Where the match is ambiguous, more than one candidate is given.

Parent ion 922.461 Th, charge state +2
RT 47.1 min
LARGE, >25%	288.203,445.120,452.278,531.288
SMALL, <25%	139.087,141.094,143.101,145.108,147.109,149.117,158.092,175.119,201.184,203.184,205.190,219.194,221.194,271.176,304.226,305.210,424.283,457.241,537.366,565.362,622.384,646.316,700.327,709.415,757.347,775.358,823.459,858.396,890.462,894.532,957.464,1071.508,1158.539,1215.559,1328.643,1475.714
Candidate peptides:
1. [+304.2054]-FLGSNVM[+15.9949]EDQDLR (99%)
Modified residues: an iTRAQ 8-plex tag on the N-terminus and oxidation on M7; Backbone bonds with an ion: 10 of 12; Source protein: Ankyrin repeat and sterile alpha motif domain containing 1A (Anks1a, A0A8I6AJG9); Residues: 721-733; Residues the ladder does not order: V6-M7, Q10-D11
Marked peaks: y1-NH3 at 158.09 | y1 at 175.12 | y2-NH3 at 271.18 | y2 at 288.20 | tag ion at 305.21 | a1 at 424.28 | b1 at 452.28 | y4 at 531.29 | a2 at 537.37 | b2 at 565.36 | b3 at 622.38 | y5 at 646.32 | b4 at 709.42 | y6-H2O at 757.35 | y6 at 775.36 | b5 at 823.46 | y7-CH4SO at 858.40 | precursor-CH4SO²⁺ at 890.46 | y8-CH4SO at 957.46 | y9-CH4SO at 1071.51 | y10-CH4SO at 1158.54 | y11-CH4SO at 1215.56 | y12-CH4SO at 1328.64

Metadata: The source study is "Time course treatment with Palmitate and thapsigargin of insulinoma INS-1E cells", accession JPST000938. Origin (species): Rattus rattus. Digestion of the proteins employed trypsin. Run on LTQ Orbitrap Velos, fragmented with HCD.